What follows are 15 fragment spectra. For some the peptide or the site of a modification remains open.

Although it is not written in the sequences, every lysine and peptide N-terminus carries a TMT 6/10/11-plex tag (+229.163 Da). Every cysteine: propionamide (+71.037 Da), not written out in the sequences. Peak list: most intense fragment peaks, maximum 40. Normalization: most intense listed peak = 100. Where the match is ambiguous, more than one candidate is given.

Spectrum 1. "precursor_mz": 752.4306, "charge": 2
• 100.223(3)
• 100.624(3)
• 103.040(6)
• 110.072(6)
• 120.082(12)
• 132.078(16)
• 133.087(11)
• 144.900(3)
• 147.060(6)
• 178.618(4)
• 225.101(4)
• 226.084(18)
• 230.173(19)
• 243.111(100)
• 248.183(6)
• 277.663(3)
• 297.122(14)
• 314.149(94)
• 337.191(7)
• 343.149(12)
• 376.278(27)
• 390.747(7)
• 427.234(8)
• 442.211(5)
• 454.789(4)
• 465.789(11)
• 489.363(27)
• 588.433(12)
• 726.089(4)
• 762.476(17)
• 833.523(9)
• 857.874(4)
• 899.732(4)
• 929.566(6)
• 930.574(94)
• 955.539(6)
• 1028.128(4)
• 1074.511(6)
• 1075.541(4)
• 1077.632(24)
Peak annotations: -
Top candidate: not identified

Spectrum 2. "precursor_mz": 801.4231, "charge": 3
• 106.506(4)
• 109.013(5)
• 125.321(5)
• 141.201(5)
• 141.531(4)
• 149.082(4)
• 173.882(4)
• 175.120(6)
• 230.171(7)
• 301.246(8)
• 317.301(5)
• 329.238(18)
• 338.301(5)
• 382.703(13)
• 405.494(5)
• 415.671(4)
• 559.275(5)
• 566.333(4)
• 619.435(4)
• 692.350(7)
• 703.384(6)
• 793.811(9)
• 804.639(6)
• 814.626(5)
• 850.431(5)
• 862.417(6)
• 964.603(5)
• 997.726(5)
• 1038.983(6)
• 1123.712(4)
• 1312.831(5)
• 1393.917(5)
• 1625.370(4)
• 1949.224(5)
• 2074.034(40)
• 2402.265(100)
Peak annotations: -
Top candidate: no peptide assigned

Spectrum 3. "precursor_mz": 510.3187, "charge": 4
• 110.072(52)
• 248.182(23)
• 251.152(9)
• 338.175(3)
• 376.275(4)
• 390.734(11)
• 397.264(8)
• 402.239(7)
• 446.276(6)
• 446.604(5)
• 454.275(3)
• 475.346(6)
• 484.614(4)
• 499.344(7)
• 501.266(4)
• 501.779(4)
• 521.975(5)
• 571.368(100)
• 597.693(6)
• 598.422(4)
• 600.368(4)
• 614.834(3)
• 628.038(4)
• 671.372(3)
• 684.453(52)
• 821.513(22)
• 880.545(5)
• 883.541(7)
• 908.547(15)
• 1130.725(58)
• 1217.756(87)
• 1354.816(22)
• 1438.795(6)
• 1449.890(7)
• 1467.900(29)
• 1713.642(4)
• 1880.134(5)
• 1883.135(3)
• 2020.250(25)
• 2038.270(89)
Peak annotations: -
Top candidate: no reliable match

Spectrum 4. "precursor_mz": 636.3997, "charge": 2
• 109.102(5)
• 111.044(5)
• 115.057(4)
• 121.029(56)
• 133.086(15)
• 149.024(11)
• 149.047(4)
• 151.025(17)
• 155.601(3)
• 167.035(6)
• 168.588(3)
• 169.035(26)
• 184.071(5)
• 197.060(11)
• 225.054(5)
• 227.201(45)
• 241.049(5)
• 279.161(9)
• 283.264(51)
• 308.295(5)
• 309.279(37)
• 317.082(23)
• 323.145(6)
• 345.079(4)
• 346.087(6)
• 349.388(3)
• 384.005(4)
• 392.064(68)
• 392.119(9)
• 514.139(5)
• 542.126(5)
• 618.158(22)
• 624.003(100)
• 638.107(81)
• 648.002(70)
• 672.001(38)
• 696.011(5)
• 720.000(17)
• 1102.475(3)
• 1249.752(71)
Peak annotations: -
Top candidate: no confident match

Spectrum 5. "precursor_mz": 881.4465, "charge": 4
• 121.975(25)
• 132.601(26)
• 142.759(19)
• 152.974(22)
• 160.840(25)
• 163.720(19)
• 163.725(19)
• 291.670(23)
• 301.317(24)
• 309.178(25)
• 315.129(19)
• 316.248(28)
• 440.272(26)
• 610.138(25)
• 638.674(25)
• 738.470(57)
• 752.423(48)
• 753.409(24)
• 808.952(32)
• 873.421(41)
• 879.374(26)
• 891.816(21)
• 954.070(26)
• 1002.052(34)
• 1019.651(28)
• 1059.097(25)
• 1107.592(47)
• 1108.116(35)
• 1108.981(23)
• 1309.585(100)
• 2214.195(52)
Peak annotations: y13++ at 808.95; b9-H2O at 1309.59
Top candidate: YFVGEEAQCMYDGLYLHYPIERGLVTR (prob. 30%)

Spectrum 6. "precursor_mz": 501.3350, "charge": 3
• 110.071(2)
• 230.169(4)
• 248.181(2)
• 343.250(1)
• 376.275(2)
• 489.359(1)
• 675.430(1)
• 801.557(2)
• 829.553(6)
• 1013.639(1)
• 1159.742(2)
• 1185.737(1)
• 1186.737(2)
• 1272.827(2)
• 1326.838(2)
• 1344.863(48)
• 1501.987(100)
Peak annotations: y1 +K at 376.28; y2 +I at 489.36; y6 at 1159.74; b1 +L at 343.25; b3 +KE at 829.55; b5 +PS at 1013.64; a3 at 801.56; p at 1501.99; whole tag at 230.17
Top candidate: LKEPSIK (prob. 40%); or LKEPSLK (prob. 40%)

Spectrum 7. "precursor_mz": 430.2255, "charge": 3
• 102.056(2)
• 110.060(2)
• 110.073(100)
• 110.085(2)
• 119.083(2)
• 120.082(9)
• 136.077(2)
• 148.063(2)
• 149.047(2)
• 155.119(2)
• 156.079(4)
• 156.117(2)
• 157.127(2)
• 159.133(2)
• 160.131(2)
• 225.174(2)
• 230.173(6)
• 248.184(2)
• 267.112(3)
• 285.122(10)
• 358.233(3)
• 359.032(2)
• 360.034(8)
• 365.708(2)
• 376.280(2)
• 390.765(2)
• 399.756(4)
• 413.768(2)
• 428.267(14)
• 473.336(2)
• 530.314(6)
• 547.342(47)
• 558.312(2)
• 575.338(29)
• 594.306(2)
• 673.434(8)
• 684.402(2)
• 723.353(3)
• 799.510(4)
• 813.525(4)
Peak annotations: -
Top candidate: no peptide assigned

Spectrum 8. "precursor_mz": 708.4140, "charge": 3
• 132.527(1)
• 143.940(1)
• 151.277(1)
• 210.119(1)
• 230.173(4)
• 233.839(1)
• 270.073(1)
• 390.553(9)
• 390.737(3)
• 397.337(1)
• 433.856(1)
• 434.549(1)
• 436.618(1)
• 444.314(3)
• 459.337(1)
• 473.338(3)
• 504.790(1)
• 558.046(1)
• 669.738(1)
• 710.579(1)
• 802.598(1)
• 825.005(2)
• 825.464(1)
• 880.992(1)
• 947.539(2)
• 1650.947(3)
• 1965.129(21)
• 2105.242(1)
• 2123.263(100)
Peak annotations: -
Top candidate: unidentified

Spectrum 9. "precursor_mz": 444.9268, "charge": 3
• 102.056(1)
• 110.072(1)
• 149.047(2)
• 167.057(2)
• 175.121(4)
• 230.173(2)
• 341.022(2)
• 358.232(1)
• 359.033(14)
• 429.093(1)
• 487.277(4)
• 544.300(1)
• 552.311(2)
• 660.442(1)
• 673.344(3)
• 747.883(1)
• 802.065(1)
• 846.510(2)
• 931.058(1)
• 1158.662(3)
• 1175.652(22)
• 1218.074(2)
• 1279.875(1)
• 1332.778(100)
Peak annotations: y1 +R at 175.12; y3 +QK at 660.44; y5 +GE at 846.51; b1 +Q at 358.23; b2 +E at 487.28; b3 +G at 544.30; b4 +E at 673.34; b6 +QK at 1158.66; p at 1332.78; immonium E at 102.06; whole tag at 230.17
Top candidate: QEGEQKR (prob. 85%)

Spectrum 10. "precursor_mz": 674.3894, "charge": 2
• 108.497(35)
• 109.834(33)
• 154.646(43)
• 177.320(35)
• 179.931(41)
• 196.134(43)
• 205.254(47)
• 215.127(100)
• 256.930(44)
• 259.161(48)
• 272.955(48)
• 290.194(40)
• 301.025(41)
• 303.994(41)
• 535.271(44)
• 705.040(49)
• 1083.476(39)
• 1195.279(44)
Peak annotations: -
Top candidate: unknown

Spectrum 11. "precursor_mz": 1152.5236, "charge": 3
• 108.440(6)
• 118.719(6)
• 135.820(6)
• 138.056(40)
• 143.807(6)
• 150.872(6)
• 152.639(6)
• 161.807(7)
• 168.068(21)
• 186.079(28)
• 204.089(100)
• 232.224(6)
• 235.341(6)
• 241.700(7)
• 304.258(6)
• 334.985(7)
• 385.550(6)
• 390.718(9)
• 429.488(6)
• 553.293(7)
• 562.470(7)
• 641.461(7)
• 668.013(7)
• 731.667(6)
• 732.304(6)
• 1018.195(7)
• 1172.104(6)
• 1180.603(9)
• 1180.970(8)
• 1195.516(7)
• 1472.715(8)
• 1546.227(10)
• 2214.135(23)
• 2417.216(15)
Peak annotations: -
Top candidate: no reliable match

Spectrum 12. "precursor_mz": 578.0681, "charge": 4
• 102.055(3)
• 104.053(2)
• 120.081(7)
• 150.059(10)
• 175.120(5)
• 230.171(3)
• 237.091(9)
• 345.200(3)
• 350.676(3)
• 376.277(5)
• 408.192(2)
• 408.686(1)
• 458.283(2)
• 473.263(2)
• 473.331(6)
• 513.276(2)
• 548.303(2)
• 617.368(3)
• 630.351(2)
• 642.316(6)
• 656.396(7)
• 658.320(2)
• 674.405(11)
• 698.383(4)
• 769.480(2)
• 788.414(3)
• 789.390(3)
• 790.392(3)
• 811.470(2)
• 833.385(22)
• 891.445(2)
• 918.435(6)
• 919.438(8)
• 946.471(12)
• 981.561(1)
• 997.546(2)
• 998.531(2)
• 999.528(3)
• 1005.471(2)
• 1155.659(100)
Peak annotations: -
Top candidate: no confident match

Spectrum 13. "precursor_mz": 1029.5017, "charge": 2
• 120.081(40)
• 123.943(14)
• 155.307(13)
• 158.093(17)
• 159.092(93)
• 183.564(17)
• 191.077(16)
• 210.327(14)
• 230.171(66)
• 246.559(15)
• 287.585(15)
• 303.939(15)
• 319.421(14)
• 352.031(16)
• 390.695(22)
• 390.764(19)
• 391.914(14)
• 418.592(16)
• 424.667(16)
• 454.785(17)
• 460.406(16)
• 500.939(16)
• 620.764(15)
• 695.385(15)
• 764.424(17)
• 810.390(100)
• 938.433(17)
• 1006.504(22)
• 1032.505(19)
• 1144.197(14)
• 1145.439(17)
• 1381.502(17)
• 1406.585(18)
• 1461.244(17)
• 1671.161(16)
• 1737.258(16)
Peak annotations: -
Top candidate: no peptide assigned

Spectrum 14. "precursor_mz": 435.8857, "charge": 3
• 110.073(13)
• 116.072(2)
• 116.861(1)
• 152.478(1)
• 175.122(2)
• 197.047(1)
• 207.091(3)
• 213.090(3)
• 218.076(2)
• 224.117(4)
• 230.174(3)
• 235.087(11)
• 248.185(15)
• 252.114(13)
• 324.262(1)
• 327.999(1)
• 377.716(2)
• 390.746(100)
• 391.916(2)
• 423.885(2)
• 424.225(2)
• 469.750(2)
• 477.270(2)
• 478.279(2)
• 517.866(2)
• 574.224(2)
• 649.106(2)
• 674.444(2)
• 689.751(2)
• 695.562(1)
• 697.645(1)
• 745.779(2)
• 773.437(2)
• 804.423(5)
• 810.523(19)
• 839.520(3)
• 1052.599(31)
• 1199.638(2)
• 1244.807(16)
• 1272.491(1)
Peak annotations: -
Top candidate: no confident match

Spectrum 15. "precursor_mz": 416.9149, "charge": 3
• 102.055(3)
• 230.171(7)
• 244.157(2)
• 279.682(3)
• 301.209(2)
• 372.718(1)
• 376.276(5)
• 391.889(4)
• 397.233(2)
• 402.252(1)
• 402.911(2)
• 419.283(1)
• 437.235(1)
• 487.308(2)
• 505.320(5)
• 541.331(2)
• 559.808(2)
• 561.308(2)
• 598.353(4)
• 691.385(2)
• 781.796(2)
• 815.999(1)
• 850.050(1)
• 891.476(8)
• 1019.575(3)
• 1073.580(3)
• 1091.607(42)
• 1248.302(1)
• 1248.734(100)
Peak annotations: y1 +K at 376.28; y2 +E at 505.32; y4 +GE at 691.39; b1 +A at 301.21; b2 +T at 402.25; b3++ +R at 279.68; b5++ +GE at 372.72; b6++ +E at 437.24; y2-H2O at 487.31; y2-H2O++ at 244.16; b3-NH3 at 541.33; b4-NH3 at 598.35; p at 1248.73; immonium E at 102.06; whole tag at 230.17
Top candidate: ATRGEEK (prob. 90%)

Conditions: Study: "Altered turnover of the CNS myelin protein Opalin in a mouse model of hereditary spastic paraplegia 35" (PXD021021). In terms of species, the sample is from Mus musculus. Protease: trypsin. Recorded on LTQ Orbitrap Velos. Where isotope peaks gave a fragment's charge, it was converted to its singly charged m/z.